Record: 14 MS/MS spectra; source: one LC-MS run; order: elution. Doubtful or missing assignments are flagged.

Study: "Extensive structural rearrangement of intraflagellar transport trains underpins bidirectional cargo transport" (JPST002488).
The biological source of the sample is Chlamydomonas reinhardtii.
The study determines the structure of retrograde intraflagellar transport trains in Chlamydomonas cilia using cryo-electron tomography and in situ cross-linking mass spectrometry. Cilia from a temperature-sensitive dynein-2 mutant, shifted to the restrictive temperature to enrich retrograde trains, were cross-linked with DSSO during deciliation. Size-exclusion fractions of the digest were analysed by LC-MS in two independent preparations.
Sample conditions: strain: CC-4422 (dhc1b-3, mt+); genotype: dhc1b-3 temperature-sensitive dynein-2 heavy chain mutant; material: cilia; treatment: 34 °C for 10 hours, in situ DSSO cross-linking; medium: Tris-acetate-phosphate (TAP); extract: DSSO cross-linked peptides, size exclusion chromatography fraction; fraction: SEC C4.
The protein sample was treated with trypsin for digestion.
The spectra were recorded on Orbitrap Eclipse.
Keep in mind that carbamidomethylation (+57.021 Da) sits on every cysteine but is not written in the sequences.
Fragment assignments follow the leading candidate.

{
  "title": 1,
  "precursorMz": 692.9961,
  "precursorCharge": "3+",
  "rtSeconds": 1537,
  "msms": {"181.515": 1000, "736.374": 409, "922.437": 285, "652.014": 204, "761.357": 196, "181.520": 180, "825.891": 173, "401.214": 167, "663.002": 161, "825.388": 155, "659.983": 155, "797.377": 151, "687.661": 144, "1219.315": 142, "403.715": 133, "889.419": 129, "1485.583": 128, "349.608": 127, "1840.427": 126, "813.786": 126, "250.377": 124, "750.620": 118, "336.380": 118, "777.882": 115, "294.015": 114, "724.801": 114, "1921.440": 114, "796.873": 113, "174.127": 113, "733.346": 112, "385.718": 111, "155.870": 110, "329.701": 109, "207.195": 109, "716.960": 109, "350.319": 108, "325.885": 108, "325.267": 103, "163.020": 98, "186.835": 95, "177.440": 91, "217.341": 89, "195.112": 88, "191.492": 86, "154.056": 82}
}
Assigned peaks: 401.21 (y(3)) | 736.37 (y(6)) | 761.36 (y(14)^2) | 796.87 (y(15)^2) | 797.38 (b(10)) | 825.39 (y(16)^2) | 825.89 (y(16)^2+i) | 889.42 (y(18)^2) | 922.44 (y(8))
Leading candidate: TPTGAGAGPSTAWGEPHTPER, 0.90
Chemical formula: C89H133N27O31
Protein's organism: Chlamydomonas reinhardtii
Precursor neutral mass: 2075.966 Da

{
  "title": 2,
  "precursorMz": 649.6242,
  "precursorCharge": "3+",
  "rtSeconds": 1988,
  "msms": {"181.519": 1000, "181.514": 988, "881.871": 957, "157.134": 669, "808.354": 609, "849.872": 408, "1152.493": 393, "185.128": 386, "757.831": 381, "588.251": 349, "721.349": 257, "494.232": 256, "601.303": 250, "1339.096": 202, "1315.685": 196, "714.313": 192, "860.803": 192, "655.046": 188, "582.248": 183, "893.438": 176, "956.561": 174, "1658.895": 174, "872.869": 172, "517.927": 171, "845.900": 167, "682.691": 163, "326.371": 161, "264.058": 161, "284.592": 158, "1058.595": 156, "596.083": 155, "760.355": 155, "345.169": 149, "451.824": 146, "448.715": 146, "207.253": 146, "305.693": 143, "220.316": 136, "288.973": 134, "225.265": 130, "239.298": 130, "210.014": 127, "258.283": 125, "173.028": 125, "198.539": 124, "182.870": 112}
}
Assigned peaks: 157.13 (a(2)) | 185.13 (b(2)) | 588.25 (y(15)^3) | 714.31 (y(12)^2) | 721.35 (y(6)) | 757.83 (y(13)^2) | 808.35 (y(14)^2) | 849.87 (y(15)-64^2) | 872.87 (y(15)-18^2) | 881.87 (y(15)^2) | 1152.49 (y(10))
Leading candidate: AIM[Oxidation]TSFQGMQDSDDKTR, 0.90
Chemical formula: C78H127N23O31S2
Precursor neutral mass: 1945.851 Da

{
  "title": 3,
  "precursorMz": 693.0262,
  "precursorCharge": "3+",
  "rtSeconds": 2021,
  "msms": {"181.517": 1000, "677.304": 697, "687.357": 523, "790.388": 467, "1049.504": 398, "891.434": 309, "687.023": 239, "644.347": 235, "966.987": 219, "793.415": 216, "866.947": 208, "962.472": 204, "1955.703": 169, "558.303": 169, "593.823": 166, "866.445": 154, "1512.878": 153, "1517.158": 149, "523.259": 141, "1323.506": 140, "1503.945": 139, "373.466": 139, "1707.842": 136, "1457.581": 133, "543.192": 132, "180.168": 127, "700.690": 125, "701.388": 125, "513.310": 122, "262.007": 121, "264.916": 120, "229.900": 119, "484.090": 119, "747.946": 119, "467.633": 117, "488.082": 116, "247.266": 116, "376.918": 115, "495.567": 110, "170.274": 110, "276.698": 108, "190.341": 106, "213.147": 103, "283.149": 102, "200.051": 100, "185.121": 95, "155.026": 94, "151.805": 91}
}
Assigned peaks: 558.30 (b(9)^2) | 593.82 (b(10)^2) | 644.35 (b(11)^2) | 677.30 (y(5)) | 687.02 (parent-18^3) | 687.36 (parent-17^3) | 790.39 (y(6)) | 891.43 (y(7)) | 962.47 (y(8)) | 1049.50 (y(9)) | 1707.84 (y(14))
Leading candidate: LKQQHFFVSATIQDCVR, 0.90
Chemical formula: C92H145N27O26S
Precursor neutral mass: 2076.057 Da

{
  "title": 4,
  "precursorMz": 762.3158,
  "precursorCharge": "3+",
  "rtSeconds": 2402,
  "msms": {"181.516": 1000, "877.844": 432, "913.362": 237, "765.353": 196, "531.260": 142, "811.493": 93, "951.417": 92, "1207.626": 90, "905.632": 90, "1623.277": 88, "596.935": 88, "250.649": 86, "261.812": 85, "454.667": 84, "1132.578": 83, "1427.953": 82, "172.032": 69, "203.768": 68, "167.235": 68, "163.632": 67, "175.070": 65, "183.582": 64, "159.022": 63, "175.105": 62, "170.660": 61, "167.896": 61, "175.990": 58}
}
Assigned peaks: 531.26 (b(6)) | 765.35 (y(6)) | 877.84 (y(15)^2) | 913.36 (y(16)^2) | 951.42 (y(8))
Leading candidate: AMSGIAPGEEDEM[Oxidation]DAGEQFER, 0.60
Precursor neutral mass: 2283.926 Da

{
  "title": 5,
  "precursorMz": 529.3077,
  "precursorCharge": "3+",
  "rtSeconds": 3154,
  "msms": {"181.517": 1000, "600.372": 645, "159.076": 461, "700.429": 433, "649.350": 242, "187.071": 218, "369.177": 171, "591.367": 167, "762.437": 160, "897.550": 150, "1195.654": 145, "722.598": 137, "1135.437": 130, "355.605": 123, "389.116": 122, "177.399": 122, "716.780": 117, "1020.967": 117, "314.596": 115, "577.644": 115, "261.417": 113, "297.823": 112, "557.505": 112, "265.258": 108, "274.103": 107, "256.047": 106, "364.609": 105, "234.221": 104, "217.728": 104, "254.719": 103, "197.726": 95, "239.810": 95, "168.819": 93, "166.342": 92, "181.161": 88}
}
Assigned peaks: 159.08 (a(2)) | 187.07 (b(2)) | 274.10 (b(3)) | 369.18 (b(4)-18) | 591.37 (y(12)-18^2) | 600.37 (y(12)^2) | 649.35 (y(7)) | 700.43 (y(14)^2) | 762.44 (y(8))
Leading candidate: DASLPLKVLGTGSLSK, 0.90
Chemical formula: C70H124N18O23
Protein's organism: Chlamydomonas reinhardtii
Precursor neutral mass: 1584.901 Da

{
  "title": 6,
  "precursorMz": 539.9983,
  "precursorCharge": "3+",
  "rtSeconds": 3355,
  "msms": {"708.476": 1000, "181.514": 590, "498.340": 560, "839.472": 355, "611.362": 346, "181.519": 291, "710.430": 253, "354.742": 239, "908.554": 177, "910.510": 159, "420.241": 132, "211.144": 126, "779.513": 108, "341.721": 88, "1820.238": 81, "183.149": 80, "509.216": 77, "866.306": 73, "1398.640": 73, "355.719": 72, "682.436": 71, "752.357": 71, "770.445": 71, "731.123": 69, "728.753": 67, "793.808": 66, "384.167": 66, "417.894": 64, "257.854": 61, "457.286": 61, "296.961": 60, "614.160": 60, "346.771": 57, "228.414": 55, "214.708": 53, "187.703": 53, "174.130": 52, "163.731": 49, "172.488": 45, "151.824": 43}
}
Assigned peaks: 183.15 (internal PL-28) | 211.14 (internal PL) | 354.74 (y(6)^2) | 355.72 (b(8)^2) | 420.24 (b(9)^2) | 498.34 (y(4)) | 611.36 (b(7)) | 682.44 (a(8)) | 708.48 (y(6)) | 710.43 (b(8)) | 779.51 (y(7)) | 839.47 (b(9)) | 908.55 (y(8)) | 910.51 (b(10))
Leading candidate: GRLAVGGVEAPLPLLR, 0.90
Chemical formula: C73H128N22O19
Protein's organism: Chlamydomonas reinhardtii
Precursor neutral mass: 1616.973 Da

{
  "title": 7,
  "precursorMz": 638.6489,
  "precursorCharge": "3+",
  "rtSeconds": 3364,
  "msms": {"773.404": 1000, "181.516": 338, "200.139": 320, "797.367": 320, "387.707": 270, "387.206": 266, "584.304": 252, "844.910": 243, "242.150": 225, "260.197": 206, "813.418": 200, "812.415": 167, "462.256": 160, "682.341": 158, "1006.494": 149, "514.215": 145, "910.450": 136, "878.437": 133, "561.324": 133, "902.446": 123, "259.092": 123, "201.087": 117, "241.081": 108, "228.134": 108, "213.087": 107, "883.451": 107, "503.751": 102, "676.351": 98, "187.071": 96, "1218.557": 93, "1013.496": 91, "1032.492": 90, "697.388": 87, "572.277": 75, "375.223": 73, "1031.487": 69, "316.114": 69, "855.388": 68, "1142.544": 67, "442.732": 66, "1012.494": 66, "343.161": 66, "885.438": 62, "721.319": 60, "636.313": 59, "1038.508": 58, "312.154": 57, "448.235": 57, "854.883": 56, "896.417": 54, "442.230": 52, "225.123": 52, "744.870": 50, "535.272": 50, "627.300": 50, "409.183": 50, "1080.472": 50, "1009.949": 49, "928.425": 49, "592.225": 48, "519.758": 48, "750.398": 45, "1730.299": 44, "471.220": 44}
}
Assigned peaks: 187.07 (internal DA) | 200.14 (internal LN-28) | 201.09 (internal AE) | 213.09 (internal PD) | 225.12 (b(2)-17) | 228.13 (internal LN) | 241.08 (internal EE-18) | 242.15 (b(2)) | 259.09 (internal EE) | 260.20 (y(2)) | 312.15 (internal PDV) | 316.11 (internal DAE) | 343.16 (internal LND) | 375.22 (y(3)) | 387.21 (y(7)^2) | 462.26 (y(4)) | 471.22 (internal QLND) | 514.22 (internal PDVSD) | 561.32 (y(5)) | 584.30 (b(5)) | 627.30 (internal PDVSDL) | 676.35 (y(6)) | 697.39 (b(6)) | 773.40 (y(7)) | 812.42 (b(7)) | 883.45 (b(8)) | 902.45 (y(8)) | 1012.49 (b(9)) | 1031.49 (y(9))
Leading candidate: IQLNDIDAEEPDVSDLK, 0.99
Chemical formula: C81H132N20O33
Precursor neutral mass: 1912.925 Da

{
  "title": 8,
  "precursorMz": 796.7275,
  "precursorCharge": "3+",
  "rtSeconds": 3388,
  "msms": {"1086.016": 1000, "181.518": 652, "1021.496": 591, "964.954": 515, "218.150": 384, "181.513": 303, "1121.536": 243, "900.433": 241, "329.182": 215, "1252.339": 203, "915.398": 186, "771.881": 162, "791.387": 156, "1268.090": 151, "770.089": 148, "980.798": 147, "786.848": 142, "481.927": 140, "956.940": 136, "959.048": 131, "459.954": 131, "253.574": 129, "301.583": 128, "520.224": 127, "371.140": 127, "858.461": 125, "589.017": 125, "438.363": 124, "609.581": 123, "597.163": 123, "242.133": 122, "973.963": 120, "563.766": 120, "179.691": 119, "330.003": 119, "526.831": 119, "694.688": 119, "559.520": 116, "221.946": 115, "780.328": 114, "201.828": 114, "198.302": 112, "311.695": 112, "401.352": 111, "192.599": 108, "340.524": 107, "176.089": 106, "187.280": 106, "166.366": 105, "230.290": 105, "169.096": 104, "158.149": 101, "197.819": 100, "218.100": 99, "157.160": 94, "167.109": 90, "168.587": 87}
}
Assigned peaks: 218.15 (y(2)) | 329.18 (y(3)-18) | 771.88 (b(12)^2) | 858.46 (y(14)^2) | 900.43 (b(14)^2) | 915.40 (b(7)) | 964.95 (b(15)^2) | 1021.50 (b(16)^2) | 1086.02 (b(17)^2) | 1121.54 (b(18)^2)
Leading candidate: REEEEELINMLRQEELEAK, 0.90
Chemical formula: C99H166N28O38S
Protein's organism: Chlamydomonas reinhardtii
Precursor neutral mass: 2387.161 Da

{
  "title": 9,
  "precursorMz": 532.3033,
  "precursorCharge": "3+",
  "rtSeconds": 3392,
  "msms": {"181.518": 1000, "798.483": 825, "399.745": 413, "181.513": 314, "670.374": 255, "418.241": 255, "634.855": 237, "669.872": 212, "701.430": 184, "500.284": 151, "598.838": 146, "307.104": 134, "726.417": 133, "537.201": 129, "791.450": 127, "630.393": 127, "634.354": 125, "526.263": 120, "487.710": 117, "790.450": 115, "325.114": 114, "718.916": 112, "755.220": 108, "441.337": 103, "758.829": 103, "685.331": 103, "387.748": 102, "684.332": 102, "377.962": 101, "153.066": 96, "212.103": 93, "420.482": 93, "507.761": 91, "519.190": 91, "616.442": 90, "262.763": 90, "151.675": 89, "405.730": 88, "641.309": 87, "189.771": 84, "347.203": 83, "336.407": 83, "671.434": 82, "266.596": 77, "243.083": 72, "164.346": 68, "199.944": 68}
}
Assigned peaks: 212.10 (internal GGP) | 347.20 (y(3)) | 399.75 (y(8)^2) | 418.24 (y(4)) | 630.39 (y(6)) | 684.33 (b(8)) | 701.43 (y(7)) | 718.92 (y(15)^2) | 798.48 (y(8))
Leading candidate: SALSGGPNLPAVLATAR, 0.90
Chemical formula: C69H119N21O22
Protein's organism: Chlamydomonas reinhardtii
Precursor neutral mass: 1593.888 Da

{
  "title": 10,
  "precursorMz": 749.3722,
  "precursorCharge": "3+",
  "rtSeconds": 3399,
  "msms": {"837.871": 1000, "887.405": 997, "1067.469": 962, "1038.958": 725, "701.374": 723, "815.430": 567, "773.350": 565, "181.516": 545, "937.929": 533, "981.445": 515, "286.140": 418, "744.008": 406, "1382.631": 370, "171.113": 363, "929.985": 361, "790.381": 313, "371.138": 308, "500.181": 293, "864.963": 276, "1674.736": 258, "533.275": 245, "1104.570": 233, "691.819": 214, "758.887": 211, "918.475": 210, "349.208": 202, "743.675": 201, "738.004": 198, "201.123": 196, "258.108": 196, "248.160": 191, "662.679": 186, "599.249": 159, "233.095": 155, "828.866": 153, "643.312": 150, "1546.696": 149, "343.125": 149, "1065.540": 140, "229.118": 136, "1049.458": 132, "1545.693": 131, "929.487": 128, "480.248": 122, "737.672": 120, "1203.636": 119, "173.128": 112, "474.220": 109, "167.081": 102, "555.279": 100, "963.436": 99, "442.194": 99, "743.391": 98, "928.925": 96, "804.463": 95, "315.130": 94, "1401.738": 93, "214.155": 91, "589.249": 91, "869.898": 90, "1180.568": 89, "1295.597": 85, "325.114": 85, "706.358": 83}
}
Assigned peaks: 233.10 (a(2)) | 371.14 (b(3)-18) | 500.18 (b(4)-18) | 599.25 (b(5)-18) | 662.68 (y(18)^3) | 701.37 (y(13)^2) | 706.36 (y(19)^3) | 758.89 (y(14)^2) | 804.46 (y(7)) | 815.43 (y(15)^2) | 864.96 (y(16)^2) | 929.49 (y(17)^2) | 1104.57 (y(10)) | 1203.64 (y(11)) | 1401.74 (y(13))
Leading candidate: EMQEVLDPTVGQDVVAEMKK, 0.90
Chemical formula: C95H160N24O34S2
Precursor neutral mass: 2245.095 Da
Probably mixed in: LGDSTVEYSDDFKFYMTTK (3+, m/z 749.68): 171.11 (b(2)) | 248.16 (y(2)) | 286.14 (b(3)) | 349.21 (y(3)) | 474.22 (b(5)) | 480.25 (y(4)) | 643.31 (y(5)) | 790.38 (y(6)) | 918.48 (y(7)) | 1065.54 (y(8)) | 1180.57 (y(9)) | 1295.60 (y(10)) | 1382.63 (y(11)) | 1545.69 (y(12)) | 1674.74 (y(13))

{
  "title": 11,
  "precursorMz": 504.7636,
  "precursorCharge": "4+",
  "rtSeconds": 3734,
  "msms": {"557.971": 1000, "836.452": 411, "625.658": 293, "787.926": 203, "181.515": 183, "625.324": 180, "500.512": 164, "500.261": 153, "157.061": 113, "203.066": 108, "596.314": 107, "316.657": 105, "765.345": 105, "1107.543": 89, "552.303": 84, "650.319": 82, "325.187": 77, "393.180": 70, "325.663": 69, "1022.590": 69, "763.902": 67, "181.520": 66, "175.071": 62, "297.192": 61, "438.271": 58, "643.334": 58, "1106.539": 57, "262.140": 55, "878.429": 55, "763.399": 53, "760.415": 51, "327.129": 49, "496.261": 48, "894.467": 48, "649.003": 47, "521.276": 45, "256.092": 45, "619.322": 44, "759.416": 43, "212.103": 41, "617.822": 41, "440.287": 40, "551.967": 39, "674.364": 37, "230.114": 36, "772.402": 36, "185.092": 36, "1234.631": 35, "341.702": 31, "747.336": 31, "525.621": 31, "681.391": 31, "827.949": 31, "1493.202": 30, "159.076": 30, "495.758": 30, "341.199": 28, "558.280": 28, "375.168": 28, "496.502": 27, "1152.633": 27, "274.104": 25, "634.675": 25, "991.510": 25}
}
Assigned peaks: 159.08 (internal AS) | 175.07 (internal SD-28) | 203.07 (internal SD) | 212.10 (b(3)-18) | 230.11 (b(3)) | 256.09 (internal ASD-18) | 262.14 (y(2)) | 274.10 (internal ASD) | 316.66 (y(5)-18^2) | 325.19 (internal PGGL) | 325.66 (y(5)^2) | 327.13 (b(4)-18) | 375.17 (y(3)-18) | 393.18 (y(3)) | 438.27 (internal PGGLL) | 496.26 (y(8)^2) | 500.26 (parent-18^4) | 500.51 (parent-17^4) | 521.28 (y(4)) | 525.62 (y(14)^3) | 557.97 (y(15)^3) | 596.31 (y(16)^3) | 617.82 (y(10)^2) | 625.32 (y(17)^3) | 625.66 (y(17)^3+i) | 649.00 (y(18)^3) | 650.32 (y(5)) | 674.36 (y(11)^2) | 747.34 (y(6)-18) | 759.42 (y(13)^2) | 765.35 (y(6)) | 787.93 (y(14)^2) | 836.45 (y(15)^2) | 878.43 (y(7)) | 991.51 (y(8)) | 1106.54 (y(9)) | 1234.63 (y(10))
Leading candidate: AASDPGGLLKDLLDEKMDK, 0.99
Chemical formula: C86H146N22O31S
Protein's organism: Chlamydomonas reinhardtii
Precursor neutral mass: 2015.025 Da

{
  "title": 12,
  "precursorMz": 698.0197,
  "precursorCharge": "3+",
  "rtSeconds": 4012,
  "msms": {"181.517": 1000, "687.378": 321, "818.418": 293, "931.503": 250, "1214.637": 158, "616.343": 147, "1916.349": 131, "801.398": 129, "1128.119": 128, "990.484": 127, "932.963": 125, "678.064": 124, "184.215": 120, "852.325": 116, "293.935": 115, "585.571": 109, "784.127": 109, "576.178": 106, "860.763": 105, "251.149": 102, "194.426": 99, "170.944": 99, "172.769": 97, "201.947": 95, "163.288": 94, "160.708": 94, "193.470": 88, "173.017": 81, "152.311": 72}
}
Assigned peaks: 616.34 (y(5)) | 687.38 (y(6)) | 801.40 (y(7)-17) | 818.42 (y(7)) | 931.50 (y(8)) | 932.96 (y(15)^2) | 1214.64 (y(10))
Leading candidate: LNSQCKFPWLMANVLDR, 0.90
Chemical formula: C93H146N26O25S2
Precursor neutral mass: 2091.037 Da

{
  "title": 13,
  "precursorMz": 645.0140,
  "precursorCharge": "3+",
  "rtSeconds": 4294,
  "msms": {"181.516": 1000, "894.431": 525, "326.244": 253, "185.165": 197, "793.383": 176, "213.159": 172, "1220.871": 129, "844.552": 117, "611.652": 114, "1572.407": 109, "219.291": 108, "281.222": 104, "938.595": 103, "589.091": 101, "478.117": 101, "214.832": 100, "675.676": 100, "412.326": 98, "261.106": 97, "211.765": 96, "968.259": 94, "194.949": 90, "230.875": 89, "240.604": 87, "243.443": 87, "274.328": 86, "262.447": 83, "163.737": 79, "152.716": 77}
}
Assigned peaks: 185.17 (a(2)) | 213.16 (b(2)) | 326.24 (b(3)) | 793.38 (y(7)) | 894.43 (y(8))
Leading candidate: LVLVLEGDSITDNGNVFK, 0.60
Precursor neutral mass: 1932.020 Da

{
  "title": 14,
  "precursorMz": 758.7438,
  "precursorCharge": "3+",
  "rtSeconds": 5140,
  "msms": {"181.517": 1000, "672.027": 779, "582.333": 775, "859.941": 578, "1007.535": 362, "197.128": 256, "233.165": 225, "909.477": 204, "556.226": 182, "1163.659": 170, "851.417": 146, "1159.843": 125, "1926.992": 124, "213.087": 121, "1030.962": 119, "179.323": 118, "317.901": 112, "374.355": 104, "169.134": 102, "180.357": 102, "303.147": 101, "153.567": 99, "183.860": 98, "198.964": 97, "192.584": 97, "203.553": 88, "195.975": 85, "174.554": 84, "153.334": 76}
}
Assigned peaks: 233.17 (a(2)) | 556.23 (internal PDVED) | 582.33 (y(9)^2) | 672.03 (y(17)^3) | 859.94 (y(14)^2) | 909.48 (y(15)^2) | 1007.54 (b(17)^2) | 1163.66 (y(9))
Leading candidate: LFPVVPDVEDPRFFEILNK, 0.60
Precursor neutral mass: 2273.210 Da